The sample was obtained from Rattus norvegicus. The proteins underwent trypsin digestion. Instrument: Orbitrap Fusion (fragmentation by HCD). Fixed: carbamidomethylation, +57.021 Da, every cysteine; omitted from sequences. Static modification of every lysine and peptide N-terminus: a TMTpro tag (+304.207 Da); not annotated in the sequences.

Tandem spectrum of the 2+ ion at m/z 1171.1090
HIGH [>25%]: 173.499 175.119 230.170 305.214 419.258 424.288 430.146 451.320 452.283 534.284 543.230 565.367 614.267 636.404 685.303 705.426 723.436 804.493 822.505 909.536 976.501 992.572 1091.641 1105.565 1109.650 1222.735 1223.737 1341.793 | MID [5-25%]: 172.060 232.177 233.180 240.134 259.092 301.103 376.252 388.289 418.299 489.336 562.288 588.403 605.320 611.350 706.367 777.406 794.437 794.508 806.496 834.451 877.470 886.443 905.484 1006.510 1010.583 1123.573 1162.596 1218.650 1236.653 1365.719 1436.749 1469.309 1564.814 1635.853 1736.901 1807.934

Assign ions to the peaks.
305.214 = whole tag, 534.284 = b(2)+, 1105.565 = y(10)+, 419.258 = b(1)+, 175.119 = y(1)+, 976.501 = b(7)+, 605.320 = b(3)+, 1218.650 = y(11)+, 1807.934 = y(17)+, 905.484 = y(8)+, 1365.719 = y(12)+, 777.406 = b(5)+, 1736.901 = y(16)+, 706.367 = b(4)+, 1236.653 = b(9)+, 1123.573 = b(8)+, 1564.814 = y(14)+, 1635.853 = y(15)+, 1162.596 = prec-NH3++, 834.451 = y(7)+

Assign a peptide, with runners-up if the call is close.
NDATAQAFLAEASVMTQLR - near certain, 99%